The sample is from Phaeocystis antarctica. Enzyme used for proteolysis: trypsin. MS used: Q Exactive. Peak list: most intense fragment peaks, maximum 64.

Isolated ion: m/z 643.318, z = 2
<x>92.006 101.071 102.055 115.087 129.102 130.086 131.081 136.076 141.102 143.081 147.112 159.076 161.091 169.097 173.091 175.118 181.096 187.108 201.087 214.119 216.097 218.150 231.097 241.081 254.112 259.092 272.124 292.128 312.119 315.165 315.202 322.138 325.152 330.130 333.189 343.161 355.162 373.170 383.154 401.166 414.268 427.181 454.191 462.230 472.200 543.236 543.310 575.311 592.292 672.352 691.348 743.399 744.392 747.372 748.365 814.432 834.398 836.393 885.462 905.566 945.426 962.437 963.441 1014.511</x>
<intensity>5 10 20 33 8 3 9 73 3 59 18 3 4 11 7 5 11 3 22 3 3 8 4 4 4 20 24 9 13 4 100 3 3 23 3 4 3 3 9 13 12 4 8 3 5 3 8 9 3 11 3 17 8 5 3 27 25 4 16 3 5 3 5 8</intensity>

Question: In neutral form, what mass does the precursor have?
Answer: A neutral mass of 1284.621 Da follows from (m/z − 1.00728) × 2.

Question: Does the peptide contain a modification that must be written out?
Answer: No modification to report.

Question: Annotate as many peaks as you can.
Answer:
147.112: y1 +K
218.150: y2 +A
315.202: y3 +P
414.268: y4 +V
543.310: y5 +E
672.352: y6 +E
743.399: y7 +A
814.432: y8 +A
885.462: y9 +A
1014.511: y10 +E
143.081: b2 +AA
272.124: b3 +E
401.166: b4 +E
472.200: b5 +A
543.236: b6 +A
129.102: y1-18
130.086: y1-17
254.112: b3-18
383.154: b4-18
454.191: b5-18
115.087: a2
373.170: a4
141.102: internal PA-28
169.097: internal PA
173.091: internal AE-28
201.087: internal AE
214.119: internal AAA
231.097: internal EE-28
241.081: internal EE-18
259.092: internal EE
312.119: internal AEE-18
330.130: internal AEE
343.161: internal EAAA
102.055: immonium E

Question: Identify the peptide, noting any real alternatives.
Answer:
1. AAEEAAAEEVPAK (0.99)
Looks chimeric with: SAYQSGDIEASR (2+), giving b2 159.076, y1 175.118, b3 322.138, y3 333.189, y4 462.230, y5 575.311, y8 834.398